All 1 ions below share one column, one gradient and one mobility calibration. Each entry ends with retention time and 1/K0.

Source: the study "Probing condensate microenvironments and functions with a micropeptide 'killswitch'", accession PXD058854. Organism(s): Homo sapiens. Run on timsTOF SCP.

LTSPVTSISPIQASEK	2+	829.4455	36.2	1.076